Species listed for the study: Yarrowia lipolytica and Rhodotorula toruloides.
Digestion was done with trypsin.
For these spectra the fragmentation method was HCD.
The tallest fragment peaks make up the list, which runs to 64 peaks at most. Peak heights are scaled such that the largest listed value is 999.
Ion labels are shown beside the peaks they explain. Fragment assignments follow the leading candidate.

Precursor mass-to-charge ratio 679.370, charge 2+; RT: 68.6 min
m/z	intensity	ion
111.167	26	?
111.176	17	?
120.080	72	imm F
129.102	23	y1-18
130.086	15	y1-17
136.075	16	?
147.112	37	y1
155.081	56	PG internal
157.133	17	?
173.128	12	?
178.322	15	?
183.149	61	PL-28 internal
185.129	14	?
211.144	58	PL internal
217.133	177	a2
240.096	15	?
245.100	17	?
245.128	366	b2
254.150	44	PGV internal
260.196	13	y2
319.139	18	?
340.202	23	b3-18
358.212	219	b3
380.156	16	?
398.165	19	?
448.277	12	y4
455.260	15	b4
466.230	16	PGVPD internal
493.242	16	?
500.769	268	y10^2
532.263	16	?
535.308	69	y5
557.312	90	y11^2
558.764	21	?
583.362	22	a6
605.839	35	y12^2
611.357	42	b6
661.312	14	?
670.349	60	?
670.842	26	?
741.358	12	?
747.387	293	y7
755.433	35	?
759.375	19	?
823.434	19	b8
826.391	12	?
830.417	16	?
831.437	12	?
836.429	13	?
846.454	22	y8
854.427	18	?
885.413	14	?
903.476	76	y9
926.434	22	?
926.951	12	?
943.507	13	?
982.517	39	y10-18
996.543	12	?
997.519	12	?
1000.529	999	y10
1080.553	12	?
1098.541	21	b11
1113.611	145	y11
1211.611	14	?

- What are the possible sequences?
  FPLPGVPDSSTIK
P(correct): 0.99

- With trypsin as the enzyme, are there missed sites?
  No missed cleavages.

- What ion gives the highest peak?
  The ion observed at m/z 1000.529 is y10. It represents the last 10 residues (PGVPDSSTIK), charge 1+.

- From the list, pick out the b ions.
  b2, b3, b4, b6, b8 and b11.

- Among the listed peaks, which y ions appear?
  y1, y2, y4, y5, y7, y8, y9, y10, y11 and y12.